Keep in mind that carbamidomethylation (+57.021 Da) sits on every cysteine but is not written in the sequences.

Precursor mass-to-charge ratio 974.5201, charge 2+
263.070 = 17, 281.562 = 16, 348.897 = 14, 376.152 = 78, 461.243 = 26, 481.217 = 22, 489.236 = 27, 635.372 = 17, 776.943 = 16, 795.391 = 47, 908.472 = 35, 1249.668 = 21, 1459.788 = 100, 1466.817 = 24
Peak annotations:
ion	m/z
y7	795.391
y8 +L	908.472
y11 +EVI	1249.668
y13 +PL	1459.788
b3 +LM[Oxidation]D	376.152
b4 +L	489.236
b6-CH4SO	635.372
a4	461.243
int M[Oxidation]D	263.070
ID: LM[Oxidation]DLPLEVILPFSSTEK
Confidence: probable, 90%
Alternatives: -
PTMs: oxidation on M2
Intensity explained: 80%
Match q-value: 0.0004
Measured neutral mass: 1947.026 Da

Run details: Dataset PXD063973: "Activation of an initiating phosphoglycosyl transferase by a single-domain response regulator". Species sampled: Myxococcus xanthus DK 1622. Sample conditions: strain: DK1622 background; material: cells. The peptides result from digestion with trypsin. How were the spectra acquired? On Orbitrap Exploris 480, using HCD.